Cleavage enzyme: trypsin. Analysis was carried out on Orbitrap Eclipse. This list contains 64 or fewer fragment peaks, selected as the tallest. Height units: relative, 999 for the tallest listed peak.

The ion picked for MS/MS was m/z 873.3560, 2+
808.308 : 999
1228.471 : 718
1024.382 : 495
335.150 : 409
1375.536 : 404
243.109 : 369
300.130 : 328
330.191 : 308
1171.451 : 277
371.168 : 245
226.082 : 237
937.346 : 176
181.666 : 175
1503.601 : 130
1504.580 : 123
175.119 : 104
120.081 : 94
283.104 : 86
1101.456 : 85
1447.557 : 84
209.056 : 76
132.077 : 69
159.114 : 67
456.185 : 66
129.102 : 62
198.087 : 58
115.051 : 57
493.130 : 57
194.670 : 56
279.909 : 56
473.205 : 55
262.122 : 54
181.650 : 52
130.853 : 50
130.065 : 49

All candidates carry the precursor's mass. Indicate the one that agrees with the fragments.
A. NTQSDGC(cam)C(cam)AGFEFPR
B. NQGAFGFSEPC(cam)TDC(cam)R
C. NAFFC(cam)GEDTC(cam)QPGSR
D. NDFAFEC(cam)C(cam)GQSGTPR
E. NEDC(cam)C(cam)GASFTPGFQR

Choose B, NQGAFGFSEPC(cam)TDC(cam)R. For the b and y ions, the match counts are 1 for A, 12 for B, 1 for C, 1 for D and 1 for E.

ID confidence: 0.99
Identified fragments:
175.119 y1
335.150 y2
808.308 y6
937.346 y7
1024.382 y8
1171.451 y9
1228.471 y10
1375.536 y11
1503.601 y13
243.109 b2
300.130 b3
371.168 b4
226.082 b2-NH3
283.104 b3-NH3
120.081 F immonium